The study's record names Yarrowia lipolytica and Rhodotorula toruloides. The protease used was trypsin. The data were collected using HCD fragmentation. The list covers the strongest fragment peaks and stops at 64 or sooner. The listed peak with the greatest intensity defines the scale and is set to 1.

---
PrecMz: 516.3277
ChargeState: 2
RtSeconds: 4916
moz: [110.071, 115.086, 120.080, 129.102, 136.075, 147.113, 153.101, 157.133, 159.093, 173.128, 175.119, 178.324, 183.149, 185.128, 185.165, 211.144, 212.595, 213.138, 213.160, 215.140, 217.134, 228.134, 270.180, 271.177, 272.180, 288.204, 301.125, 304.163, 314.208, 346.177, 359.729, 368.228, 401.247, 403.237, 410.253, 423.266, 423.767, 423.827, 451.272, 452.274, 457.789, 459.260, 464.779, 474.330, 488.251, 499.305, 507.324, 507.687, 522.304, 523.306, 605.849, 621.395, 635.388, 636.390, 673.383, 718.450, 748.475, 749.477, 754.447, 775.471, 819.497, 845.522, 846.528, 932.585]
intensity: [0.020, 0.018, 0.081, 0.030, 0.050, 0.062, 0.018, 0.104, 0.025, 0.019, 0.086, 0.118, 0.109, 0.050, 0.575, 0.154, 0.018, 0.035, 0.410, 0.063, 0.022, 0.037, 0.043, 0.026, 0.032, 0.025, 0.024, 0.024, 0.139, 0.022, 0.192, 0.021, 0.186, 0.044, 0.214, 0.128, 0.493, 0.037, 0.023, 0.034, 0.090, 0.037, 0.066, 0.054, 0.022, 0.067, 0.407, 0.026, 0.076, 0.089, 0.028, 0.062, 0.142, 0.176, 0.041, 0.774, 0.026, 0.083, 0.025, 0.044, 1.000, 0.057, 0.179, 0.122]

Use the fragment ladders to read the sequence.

Precursor m/z 516.3277, charge 2+, neutral mass 1030.641 Da.

We read the y series from the C-terminus, starting from water plus a proton (19.018):
y1 147.113: +128.095 = K
y(n) 474.330: +327.217 = residues not identified by this step
y(n) 621.395: +147.065 = F
y(n) 718.450: +97.055 = P
y(n) 819.497: +101.047 = T
y(n) 932.585: +113.088 = L/I
From the last y ion to the whole peptide (MH+): 99.06 = V

The b-ion series, read from the N-terminus, with a start of 1.007 (one proton):
b2 213.160: +212.153 = a gap that could be L/I + V
b3 314.208: +101.048 = T

The steps fix VLTPF{327.217}K, where a mass stands for residues that they leave open. L = Leu or Ile.

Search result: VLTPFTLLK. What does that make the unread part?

TLL accounts for the 327.217 gap (calc. 327.216).
Its calculated mass is 1030.643 Da, and the precursor gives 1030.641.

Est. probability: 99%
What each peak is:
ion	m/z
y7	819.497
y6	718.450
a2	185.165
b2	213.160
parent-H2O²⁺	507.324
y7²⁺	410.253
y6²⁺	359.729
y7-H2O²⁺	401.247
b3	314.208
y8	932.585
y8-H2O²⁺	457.789
Imm-F	120.080
int LT	215.140
y1	147.113
y5	621.395
y4	474.330
int LTPF	459.260
y1-H2O	129.102
b7-H2O	754.447
int TPF	346.177